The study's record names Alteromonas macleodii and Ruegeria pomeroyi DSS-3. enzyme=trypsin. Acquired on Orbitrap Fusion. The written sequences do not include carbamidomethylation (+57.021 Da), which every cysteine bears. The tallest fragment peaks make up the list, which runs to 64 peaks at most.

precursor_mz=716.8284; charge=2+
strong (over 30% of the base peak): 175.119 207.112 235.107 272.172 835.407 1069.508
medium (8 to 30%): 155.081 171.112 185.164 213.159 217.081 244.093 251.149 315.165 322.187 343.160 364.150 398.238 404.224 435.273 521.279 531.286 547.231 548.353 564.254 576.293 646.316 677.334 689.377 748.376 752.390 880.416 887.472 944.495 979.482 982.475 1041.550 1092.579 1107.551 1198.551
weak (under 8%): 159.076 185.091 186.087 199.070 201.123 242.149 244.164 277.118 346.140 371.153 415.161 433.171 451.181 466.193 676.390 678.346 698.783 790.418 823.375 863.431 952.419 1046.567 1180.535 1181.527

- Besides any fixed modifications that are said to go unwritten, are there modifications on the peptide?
  No, none to report.

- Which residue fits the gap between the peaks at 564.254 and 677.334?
  The gap equals 113.080 and corresponds to leucine or isoleucine (L/I), which has a residue mass of 113.084.

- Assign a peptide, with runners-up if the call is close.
  SFESFSALCQTR
Reliability: firm, 99%

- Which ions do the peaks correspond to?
  int. SA = 159.076, y1 = 175.119, int. ES-H2O = 199.070, a2 = 207.112, int. ES = 217.081, b2 = 235.107, int. FE = 277.118, b3-H2O = 346.140, b3 = 364.150, y3 = 404.224, b4-H2O = 433.171, b4 = 451.181, y4-NH3 = 547.231, y4 = 564.254, y5 = 677.334, y6 = 748.376, y7 = 835.407, y8 = 982.475, y9 = 1069.508, y10-H2O = 1180.535, y10-NH3 = 1181.527, y10 = 1198.551
Looks chimeric with: IAHLIQGTGTDPGPTLAQMAR [z=3] - b3 = 322.187, b4 = 435.273, b5 = 548.353, y5 = 576.293, y6 = 689.377, y7 = 790.418, y8 = 887.472, y9 = 944.495, y10 = 1041.550